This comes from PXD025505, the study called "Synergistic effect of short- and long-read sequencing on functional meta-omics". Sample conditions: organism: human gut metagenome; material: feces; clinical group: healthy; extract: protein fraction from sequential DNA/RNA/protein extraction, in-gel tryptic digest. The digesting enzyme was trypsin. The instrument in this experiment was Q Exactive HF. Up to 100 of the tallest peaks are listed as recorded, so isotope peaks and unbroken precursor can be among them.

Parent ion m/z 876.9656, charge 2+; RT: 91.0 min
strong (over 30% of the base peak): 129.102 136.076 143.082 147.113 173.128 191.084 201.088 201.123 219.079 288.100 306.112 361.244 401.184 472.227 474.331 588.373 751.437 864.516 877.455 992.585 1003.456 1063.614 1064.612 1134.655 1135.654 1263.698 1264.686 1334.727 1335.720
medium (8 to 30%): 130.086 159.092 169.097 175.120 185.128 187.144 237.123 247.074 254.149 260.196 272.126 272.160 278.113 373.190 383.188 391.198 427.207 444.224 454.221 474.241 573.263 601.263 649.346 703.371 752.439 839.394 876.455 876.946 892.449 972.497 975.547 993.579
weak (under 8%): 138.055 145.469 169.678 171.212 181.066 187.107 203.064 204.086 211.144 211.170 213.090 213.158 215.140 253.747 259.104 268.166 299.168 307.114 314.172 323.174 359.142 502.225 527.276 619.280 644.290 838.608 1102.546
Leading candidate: SMSLAEAAQLYNLTLK
Probability: 0.99
PTMs: none
Molecular formula: C77H129N19O25S
Precursor mass error: +2.2 ppm
Explained intensity: 76%
Cleavages seen: 14 of 15
Order taken from the database: S1-M2
Interpreted peaks: 147.113 -> y1, 260.196 -> y2, 361.244 -> y3, 474.331 -> y4, 588.373 -> y5, 751.437 -> y6, 864.516 -> y7, 992.585 -> y8, 1063.614 -> y9, 1134.655 -> y10, 1263.698 -> y11, 1334.727 -> y12, 219.079 -> b2, 306.112 -> b3, 619.280 -> b6, 129.102 -> y1-H2O, 130.086 -> y1-NH3, 975.547 -> y8-NH3, 288.100 -> b3-H2O, 401.184 -> b4-H2O, 472.227 -> b5-H2O, 601.263 -> b6-H2O, 191.084 -> a2, 278.113 -> a3, 143.082 -> AA internal, 173.128 -> SL-CO internal, 185.128 -> LA internal, 187.144 -> LT-CO internal, 201.088 -> AE internal, 201.123 -> SL internal, 215.140 -> LT internal, 254.149 -> SLA-H2O internal, 272.126 -> AEA internal, 272.160 -> SLA internal, 314.172 -> LAE internal, 391.198 -> LYN internal, 136.076 -> imm(Y), 307.114 -> b3+i, 752.439 -> y6+i, 1064.612 -> y9+i, 1135.654 -> y10+i, 1335.720 -> y12+i